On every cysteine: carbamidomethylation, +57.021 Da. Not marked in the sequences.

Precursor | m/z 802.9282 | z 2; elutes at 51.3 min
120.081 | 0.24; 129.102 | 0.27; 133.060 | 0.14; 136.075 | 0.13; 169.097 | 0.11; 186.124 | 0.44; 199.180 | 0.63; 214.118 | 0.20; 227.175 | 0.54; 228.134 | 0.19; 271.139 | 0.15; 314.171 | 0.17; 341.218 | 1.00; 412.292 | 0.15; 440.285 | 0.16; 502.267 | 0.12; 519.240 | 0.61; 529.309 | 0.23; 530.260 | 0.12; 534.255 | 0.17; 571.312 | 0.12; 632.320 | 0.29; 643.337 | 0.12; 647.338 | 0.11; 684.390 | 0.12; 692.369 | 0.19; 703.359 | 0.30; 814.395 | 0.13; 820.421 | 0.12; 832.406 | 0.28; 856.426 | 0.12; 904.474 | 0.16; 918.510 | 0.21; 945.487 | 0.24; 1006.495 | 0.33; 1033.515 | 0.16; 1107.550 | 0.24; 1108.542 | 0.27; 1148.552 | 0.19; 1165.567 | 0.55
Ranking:
#1 LLNVGYLEALKEEN (99%)
Mods: none
Mass error: -2.4 ppm
Protein: Beta-1,4-galactosyltransferase 4 (B4GALT4, O60513)
Organism: Homo sapiens
Measured neutral mass: 1603.842 Da
Peak assignments: y1 at 133.060 | immonium Y at 136.075 | int(NV-CO) at 186.124 | a2 at 199.180 | int(NV) at 214.118 | b2 at 227.175 | int(LN) at 228.134 | int(NVG) at 271.139 | int(LEA) at 314.171 | b3 at 341.218 | a4 at 412.292 | b4 at 440.285 | y4 at 519.240 | y5 at 632.320 | b6-NH3 at 643.337 | y6 at 703.359 | y7-H2O at 814.395 | y7 at 832.406 | y8 at 945.487 | y9 at 1108.542 | y10-NH3 at 1148.552 | y10 at 1165.567

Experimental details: The sample originates from Homo sapiens. The experiment used HCD for fragmentation.